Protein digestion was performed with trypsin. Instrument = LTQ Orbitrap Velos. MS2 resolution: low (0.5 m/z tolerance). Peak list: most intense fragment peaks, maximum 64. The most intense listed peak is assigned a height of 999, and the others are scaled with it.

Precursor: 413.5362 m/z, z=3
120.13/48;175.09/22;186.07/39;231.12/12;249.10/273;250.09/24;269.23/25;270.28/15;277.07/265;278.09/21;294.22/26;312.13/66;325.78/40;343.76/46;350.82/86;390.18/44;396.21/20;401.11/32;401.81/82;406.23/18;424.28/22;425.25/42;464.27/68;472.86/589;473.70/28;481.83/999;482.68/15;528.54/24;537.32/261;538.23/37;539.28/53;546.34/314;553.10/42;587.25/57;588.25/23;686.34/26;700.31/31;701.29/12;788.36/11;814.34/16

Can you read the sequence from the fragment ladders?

The precursor m/z of 413.5362 at charge 3+ translates to a neutral mass of 1237.587 Da.

Beginning at water plus a proton (19.018), read the y ions from the C-terminus:
y1 175.09: +156.07 = R
y2 312.13: +137.04 = H
y3 425.25: +113.12 = L/I
y4 539.28: +114.03 = N
y5 686.34: +147.06 = F
From the end of the y ladder to the whole peptide (MH+): 552.25 = a gap, left open

The b ions, taken from the N-terminus, build up from a proton (1.007):
b2 277.07: +276.06 = a gap that may be E + F, or E + M(+15.99), or L/I + Y (this step gives no order)
b3 406.23: +129.16 = E
b4 553.10: +146.87 = F
b5 700.31: +147.21 = F
b6 814.34: +114.03 = N
Subtracting water and the last b ion from MH+: 406.24 = a gap, left open

These singly charged ions give only part of the sequence: [276.06]EFFNLHR. L stands for leucine or isoleucine, which have the same mass.

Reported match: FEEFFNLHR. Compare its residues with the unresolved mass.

The gap of 276.06 is FE, calculated 276.111.
The peptide's calculated mass is 1237.588 Da.

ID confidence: almost certain
Annotation: 481.83 [y(7)++]; 472.86 [y(7)-H2O++]; 546.34 [y(8)++]; 249.10 [a(2)]; 277.07 [b(2)]; 537.32 [y(8)-H2O++]; 350.82 [b(5)++]; 464.27 [b(7)++]; 312.13 [y(2)]; 539.28 [y(4)]; 343.76 [y(5)++]; 425.25 [y(3)]; 553.10 [b(4)]; 700.31 [b(5)]; 294.22 [y(2)-H2O]; 686.34 [y(5)]; 175.09 [y(1)]; 406.23 [b(3)]; 814.34 [b(6)]; 701.29 [b(5) isotope]